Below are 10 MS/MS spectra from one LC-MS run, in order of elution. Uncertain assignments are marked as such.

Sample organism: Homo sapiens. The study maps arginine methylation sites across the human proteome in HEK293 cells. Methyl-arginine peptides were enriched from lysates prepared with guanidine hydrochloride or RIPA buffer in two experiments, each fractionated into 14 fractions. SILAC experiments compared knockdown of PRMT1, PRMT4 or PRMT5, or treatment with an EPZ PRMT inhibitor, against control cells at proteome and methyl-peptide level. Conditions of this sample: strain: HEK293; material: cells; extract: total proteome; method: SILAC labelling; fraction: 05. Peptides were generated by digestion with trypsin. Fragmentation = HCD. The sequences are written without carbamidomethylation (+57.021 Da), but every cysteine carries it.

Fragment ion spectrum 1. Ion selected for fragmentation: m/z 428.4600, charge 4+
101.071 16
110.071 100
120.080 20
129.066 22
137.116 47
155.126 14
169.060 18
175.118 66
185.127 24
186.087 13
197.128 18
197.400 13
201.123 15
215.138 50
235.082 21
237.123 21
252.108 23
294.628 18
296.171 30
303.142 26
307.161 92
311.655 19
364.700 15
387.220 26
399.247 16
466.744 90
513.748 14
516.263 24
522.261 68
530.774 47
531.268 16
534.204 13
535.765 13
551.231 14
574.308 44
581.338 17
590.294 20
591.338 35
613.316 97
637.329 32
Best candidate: GQN[Deamidated]HNVQGFHPYRR 0.70 or GQNHNVQGFHPYRR picked at isotope +1 0.10 or GQNHN[Deamidated]VQGFHPYRR 0.05 or GQNHNVQ[Deamidated]GFHPYRR 0.05
Fragment ions (first sequence): imm. Q = 101.07 | imm. H = 110.07 | imm. F = 120.08 | b2-NH3 = 169.06 | y1 = 175.12 | b2 = 186.09 | int. HN = 252.11 | y4++ = 296.17 | y5++ = 364.70 | y7++ = 466.74 | y8-NH3++ = 522.26 | y8++ = 530.77 | b5-H2O = 534.20 | y4-NH3 = 574.31 | y4 = 591.34 | y10++ = 637.33

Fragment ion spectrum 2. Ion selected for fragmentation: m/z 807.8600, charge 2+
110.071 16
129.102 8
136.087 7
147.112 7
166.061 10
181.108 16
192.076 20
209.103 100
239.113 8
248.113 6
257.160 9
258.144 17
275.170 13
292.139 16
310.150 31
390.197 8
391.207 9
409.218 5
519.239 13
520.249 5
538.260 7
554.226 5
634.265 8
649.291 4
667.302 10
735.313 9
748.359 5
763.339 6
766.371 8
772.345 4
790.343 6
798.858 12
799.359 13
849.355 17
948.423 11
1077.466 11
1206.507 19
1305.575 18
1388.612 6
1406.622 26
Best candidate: AHTVEEVNTDEDQK 0.99
Elemental formula: C65H103N19O29
Matched intensity: 90%
Bond coverage: 13 of 13
Fragment ions: imm. H = 110.07 | y1-H2O = 129.10 | y1 = 147.11 | a2 = 181.11 | b2 = 209.10 | int. HT = 239.11 | y2-H2O = 257.16 | y2-NH3 = 258.14 | y2 = 275.17 | b3-H2O = 292.14 | b3 = 310.15 | y3 = 390.20 | b4-H2O = 391.21 | b4 = 409.22 | y4 = 519.24 | b5-H2O = 520.25 | b5 = 538.26 | y5 = 634.27 | b6-H2O = 649.29 | b6 = 667.30 | y6 = 735.31 | b7-H2O = 748.36 | y13-H2O++ = 763.34 | b7 = 766.37 | y13++ = 772.35 | precursor-H2O++ = 798.86 | precursor-H2O++ isotope = 799.36 | y7 = 849.36 | y8 = 948.42 | y9 = 1077.47 | y10 = 1206.51 | y11 = 1305.58 | y12-H2O = 1388.61 | y12 = 1406.62

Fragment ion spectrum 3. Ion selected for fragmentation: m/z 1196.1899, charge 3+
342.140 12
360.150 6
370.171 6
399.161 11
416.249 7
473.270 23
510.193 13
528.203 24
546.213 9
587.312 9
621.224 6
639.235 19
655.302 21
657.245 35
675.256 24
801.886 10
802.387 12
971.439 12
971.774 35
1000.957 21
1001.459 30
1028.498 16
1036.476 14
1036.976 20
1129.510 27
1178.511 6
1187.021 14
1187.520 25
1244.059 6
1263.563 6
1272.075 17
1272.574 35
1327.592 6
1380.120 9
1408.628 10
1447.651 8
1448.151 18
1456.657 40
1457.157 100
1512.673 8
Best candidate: SGGGTGEEPGSQGLN[Deamidated]GEAGPEDSTRETPSQENGPTAK 0.90
Elemental formula: C142H224N44O65
Matched intensity: 82%
Bond coverage: 13 of 36
Fragment ions: b5-H2O = 342.14 | b5 = 360.15 | int. PGSQ = 370.17 | b6-H2O = 399.16 | y4 = 416.25 | y5 = 473.27 | b7-H2O = 528.20 | b7 = 546.21 | y6 = 587.31 | b8-H2O = 657.25 | b8 = 675.26 | y15++ = 801.89 | y15++ isotope = 802.39 | y19++ = 1000.96 | y19++ isotope = 1001.46 | y10 = 1028.50 | y20++ = 1036.48 | y20++ isotope = 1036.98 | y22++ = 1129.51 | y23-NH3++ = 1178.51 | y23++ = 1187.02 | y23++ isotope = 1187.52 | y25-NH3++ = 1263.56 | y25++ = 1272.08 | y25++ isotope = 1272.57 | y26-NH3++ = 1327.59 | y29-H2O++ = 1447.65 | y29-NH3++ = 1448.15 | y29++ = 1456.66 | y29++ isotope = 1457.16 | y30-NH3++ = 1512.67

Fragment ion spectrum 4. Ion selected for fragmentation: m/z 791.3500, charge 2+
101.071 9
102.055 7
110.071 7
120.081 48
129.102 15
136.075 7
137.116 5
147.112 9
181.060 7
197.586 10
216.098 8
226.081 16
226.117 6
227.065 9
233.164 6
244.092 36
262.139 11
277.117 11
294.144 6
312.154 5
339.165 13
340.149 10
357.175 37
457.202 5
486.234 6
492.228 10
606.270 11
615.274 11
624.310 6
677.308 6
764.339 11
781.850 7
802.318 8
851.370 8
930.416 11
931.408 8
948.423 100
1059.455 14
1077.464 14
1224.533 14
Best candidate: QDLFEPSSANTEDK picked at isotope +1 0.90
Elemental formula: C66H101N17O28
Matched intensity: 85%
Bond coverage: 11 of 13
Fragment ions: a1 = 101.07 | imm. E = 102.06 | imm. F = 120.08 | y1-H2O = 129.10 | y1 = 147.11 | a2 = 216.10 | b2-H2O = 226.08 | b2-NH3 = 227.07 | b2 = 244.09 | y2 = 262.14 | int. FE = 277.12 | b3-H2O = 339.17 | b3-NH3 = 340.15 | b3 = 357.18 | int. PSSAN = 457.20 | b4-H2O = 486.23 | y4 = 492.23 | y5 = 606.27 | b5-H2O = 615.27 | y6 = 677.31 | y7 = 764.34 | precursor-H2O++ = 781.85 | y8 = 851.37 | y9-H2O = 930.42 | y9 = 948.42 | y10-H2O = 1059.46 | y10 = 1077.46 | y11 = 1224.53

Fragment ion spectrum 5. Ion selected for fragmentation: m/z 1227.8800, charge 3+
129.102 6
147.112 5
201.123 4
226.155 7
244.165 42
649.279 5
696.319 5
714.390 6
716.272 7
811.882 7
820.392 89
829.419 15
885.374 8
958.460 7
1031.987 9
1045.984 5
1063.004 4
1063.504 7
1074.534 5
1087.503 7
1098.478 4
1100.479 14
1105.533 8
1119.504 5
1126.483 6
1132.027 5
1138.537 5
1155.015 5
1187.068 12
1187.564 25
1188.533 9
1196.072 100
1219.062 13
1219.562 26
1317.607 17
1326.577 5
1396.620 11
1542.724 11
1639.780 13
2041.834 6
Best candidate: DLDENEVERPEEENASANPPSGIEDETAENGVPK picked at isotope +1 0.90
Elemental formula: C150H234N42O66
Matched intensity: 41%
Bond coverage: 9 of 33
Fragment ions: y1-H2O = 129.10 | y1 = 147.11 | a2 = 201.12 | y2-H2O = 226.16 | y2 = 244.17 | b6 = 716.27 | y16-NH3++ = 811.88 | y16++ = 820.39 | b15++ = 885.37 | b9 = 1100.48 | y11 = 1188.53 | b11 = 1326.58 | y15 = 1542.72 | y16 = 1639.78

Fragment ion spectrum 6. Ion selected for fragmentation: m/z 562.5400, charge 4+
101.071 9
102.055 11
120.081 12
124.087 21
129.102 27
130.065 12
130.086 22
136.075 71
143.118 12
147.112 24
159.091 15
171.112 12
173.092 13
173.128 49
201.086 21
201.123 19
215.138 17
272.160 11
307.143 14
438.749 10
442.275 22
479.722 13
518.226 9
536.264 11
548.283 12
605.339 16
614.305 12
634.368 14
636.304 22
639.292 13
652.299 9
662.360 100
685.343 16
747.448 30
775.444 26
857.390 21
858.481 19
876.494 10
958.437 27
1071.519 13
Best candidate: RLATYGITVAELTGDHQLCK picked at isotope +1 0.90
Elemental formula: C97H160N28O31S
Matched intensity: 87%
Bond coverage: 13 of 19
Fragment ions: imm. Q = 101.07 | imm. E = 102.06 | y1-H2O = 129.10 | y1-NH3 = 130.09 | imm. Y = 136.08 | int. GI-CO = 143.12 | y1 = 147.11 | int. GI = 171.11 | int. AT = 173.09 | int. TV-CO = 173.13 | int. AE = 201.09 | int. TV = 201.12 | int. IT = 215.14 | int. GIT = 272.16 | y2 = 307.14 | b8++ = 438.75 | b4 = 442.28 | y8++ = 479.72 | y9++ = 536.26 | y4 = 548.28 | b5 = 605.34 | a6 = 634.37 | y11++ = 636.30 | b6 = 662.36 | y5 = 685.34 | a7 = 747.45 | b7 = 775.44 | y7 = 857.39 | b8-H2O = 858.48 | b8 = 876.49 | y8 = 958.44 | y9 = 1071.52

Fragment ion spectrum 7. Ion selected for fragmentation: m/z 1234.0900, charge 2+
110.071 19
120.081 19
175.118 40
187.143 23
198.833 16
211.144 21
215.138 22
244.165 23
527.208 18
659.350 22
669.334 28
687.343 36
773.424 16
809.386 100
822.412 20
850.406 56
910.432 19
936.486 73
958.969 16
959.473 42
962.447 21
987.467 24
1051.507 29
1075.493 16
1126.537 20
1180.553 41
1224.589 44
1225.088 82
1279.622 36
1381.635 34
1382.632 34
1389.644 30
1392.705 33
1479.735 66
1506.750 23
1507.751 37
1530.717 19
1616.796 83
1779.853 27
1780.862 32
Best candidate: TLFSTHYHSLVEDYSQNVAVR picked at isotope +1 0.90
Elemental formula: C110H164N30O35
Matched intensity: 71%
Bond coverage: 12 of 20
Fragment ions: imm. H = 110.07 | imm. F = 120.08 | y1 = 175.12 | a2 = 187.14 | b2 = 215.14 | a6 = 659.35 | b6-H2O = 669.33 | b6 = 687.34 | y7 = 773.42 | a7 = 822.41 | b7 = 850.41 | y8 = 936.49 | y16++ = 958.97 | a8 = 959.47 | b8 = 987.47 | y9 = 1051.51 | y19++ = 1126.54 | y10 = 1180.55 | precursor-H2O++ = 1224.59 | precursor-NH3++ = 1225.09 | y11 = 1279.62 | y12 = 1392.71 | y13 = 1479.74 | b13 = 1530.72 | y14 = 1616.80 | y15 = 1779.85 | y15 isotope = 1780.86

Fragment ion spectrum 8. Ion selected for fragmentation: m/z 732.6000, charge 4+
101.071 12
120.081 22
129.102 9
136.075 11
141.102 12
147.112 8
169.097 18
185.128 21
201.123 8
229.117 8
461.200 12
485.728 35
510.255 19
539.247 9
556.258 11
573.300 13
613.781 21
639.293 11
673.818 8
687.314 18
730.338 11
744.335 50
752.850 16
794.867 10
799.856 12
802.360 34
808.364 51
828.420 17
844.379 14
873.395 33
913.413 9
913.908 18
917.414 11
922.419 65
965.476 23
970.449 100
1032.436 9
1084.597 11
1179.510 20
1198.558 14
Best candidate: STDRLPSAHTCFNQLDLPAYESFEK picked at isotope +1 0.90
Elemental formula: C128H192N34O43S
Matched intensity: 82%
Bond coverage: 15 of 24
Fragment ions: imm. Q = 101.07 | imm. F = 120.08 | y1-H2O = 129.10 | imm. Y = 136.08 | int. PA-CO = 141.10 | y1 = 147.11 | int. PA = 169.10 | int. LD-CO = 201.12 | int. LD = 229.12 | int. PAYE = 461.20 | y8++ = 485.73 | y4 = 510.26 | b14+++ = 539.25 | b5 = 573.30 | b11++ = 613.78 | y5 = 639.29 | b12++ = 687.31 | b13++ = 744.34 | b14-NH3++ = 799.86 | y6 = 802.36 | b14++ = 808.36 | b8 = 828.42 | y7 = 873.40 | b16-H2O++ = 913.41 | b16-NH3++ = 913.91 | b16++ = 922.42 | b9 = 965.48 | y8 = 970.45 | y10 = 1198.56

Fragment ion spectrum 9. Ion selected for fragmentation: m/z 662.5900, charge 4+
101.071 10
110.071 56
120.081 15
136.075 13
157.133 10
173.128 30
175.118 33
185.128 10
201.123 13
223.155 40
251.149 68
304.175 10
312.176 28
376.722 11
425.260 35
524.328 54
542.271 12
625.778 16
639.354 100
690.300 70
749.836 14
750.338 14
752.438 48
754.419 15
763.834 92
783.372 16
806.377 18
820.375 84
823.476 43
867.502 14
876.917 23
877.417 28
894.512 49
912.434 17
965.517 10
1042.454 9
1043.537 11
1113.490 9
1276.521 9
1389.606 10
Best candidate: HLAGYEQQDAHEFLIAALDVLHR picked at isotope +1 0.90
Elemental formula: C119H180N34O35
Matched intensity: 85%
Bond coverage: 16 of 22
Fragment ions: imm. Q = 101.07 | imm. H = 110.07 | imm. F = 120.08 | imm. Y = 136.08 | int. LA-CO = 157.13 | y1 = 175.12 | int. LA = 185.13 | a2 = 223.16 | b2 = 251.15 | b3-H2O = 304.18 | y2 = 312.18 | y6++ = 376.72 | y3 = 425.26 | y4 = 524.33 | b5 = 542.27 | b11++ = 625.78 | y5 = 639.35 | b12++ = 690.30 | y6 = 752.44 | b13++ = 763.83 | b14++ = 820.38 | y7 = 823.48 | b15++ = 876.92 | b15++ isotope = 877.42 | y8 = 894.51 | b16++ = 912.43 | b9 = 1042.45 | b10 = 1113.49

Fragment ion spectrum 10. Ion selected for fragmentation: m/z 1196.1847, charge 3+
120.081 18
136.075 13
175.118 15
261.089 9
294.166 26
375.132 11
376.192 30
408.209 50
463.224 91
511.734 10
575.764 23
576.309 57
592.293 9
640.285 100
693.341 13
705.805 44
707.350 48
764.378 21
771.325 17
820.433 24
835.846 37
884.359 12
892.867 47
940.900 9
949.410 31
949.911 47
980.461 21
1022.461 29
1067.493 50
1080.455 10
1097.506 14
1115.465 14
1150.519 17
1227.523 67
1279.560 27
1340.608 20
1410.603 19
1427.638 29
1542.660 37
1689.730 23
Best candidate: RHNPSTAEEQEMMENLFDSLCSCLMLSSNR 0.99
Elemental formula: C144H232N44O53S5
Matched intensity: 98%
Bond coverage: 25 of 29
Fragment ions: imm. F = 120.08 | y1 = 175.12 | int. EM = 261.09 | b2 = 294.17 | int. MEN = 375.13 | y3 = 376.19 | b3 = 408.21 | y4 = 463.22 | b9++ = 511.73 | b10++ = 575.76 | y5 = 576.31 | b5 = 592.29 | b11++ = 640.29 | b6 = 693.34 | b12++ = 705.81 | y6 = 707.35 | b7 = 764.38 | b13++ = 771.33 | y7 = 820.43 | b14++ = 835.85 | b15-NH3++ = 884.36 | b15++ = 892.87 | b16-NH3++ = 940.90 | b16++ = 949.41 | b16++ isotope = 949.91 | y8 = 980.46 | b9 = 1022.46 | y9 = 1067.49 | b18++ = 1080.46 | b19-NH3++ = 1115.47 | b10 = 1150.52 | y10 = 1227.52 | b11 = 1279.56 | y11 = 1340.61 | b12 = 1410.60 | y12 = 1427.64 | y13 = 1542.66 | y14 = 1689.73